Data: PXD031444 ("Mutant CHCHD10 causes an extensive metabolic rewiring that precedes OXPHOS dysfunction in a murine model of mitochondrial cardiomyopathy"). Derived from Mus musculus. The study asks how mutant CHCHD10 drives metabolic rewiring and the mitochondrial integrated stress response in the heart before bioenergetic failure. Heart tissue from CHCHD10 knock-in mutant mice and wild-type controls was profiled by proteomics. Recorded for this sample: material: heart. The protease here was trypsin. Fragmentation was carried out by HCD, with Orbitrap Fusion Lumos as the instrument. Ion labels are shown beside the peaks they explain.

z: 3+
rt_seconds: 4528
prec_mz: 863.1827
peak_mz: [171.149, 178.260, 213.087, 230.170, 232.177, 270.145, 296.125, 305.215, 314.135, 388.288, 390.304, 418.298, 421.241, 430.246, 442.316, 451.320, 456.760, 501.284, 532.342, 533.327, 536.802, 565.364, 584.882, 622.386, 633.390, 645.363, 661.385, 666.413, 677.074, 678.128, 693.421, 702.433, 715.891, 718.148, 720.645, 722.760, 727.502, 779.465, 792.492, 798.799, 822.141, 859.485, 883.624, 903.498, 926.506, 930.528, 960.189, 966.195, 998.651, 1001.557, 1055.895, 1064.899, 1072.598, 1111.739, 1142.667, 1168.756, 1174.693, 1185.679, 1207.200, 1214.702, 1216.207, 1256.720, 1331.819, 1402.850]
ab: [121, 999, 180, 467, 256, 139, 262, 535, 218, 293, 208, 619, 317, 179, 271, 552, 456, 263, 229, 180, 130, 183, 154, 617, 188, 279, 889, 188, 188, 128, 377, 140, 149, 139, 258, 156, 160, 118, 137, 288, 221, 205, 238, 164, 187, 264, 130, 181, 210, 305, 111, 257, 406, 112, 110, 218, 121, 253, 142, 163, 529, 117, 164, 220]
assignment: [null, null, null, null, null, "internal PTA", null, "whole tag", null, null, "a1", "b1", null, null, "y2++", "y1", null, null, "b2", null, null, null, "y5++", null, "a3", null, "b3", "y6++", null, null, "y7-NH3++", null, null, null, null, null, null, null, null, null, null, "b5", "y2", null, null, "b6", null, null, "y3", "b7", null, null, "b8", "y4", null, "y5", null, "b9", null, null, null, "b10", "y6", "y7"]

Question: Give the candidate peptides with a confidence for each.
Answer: [+304.2071]-INEPTAAAIAYGLDK[+304.2071]K[+304.2071] (0.99)

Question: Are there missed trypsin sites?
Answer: The peptide has 1, after K15.

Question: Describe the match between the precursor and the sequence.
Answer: The m/z calculates to 863.1807, so the error is +2.3 ppm.

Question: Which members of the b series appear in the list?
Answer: b1, b2, b3, b5, b6, b7, b8, b9 and b10.

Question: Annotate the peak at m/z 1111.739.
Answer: Identity of m/z 1111.739: y4 - the last 4 residues (LDKK), charge 1+.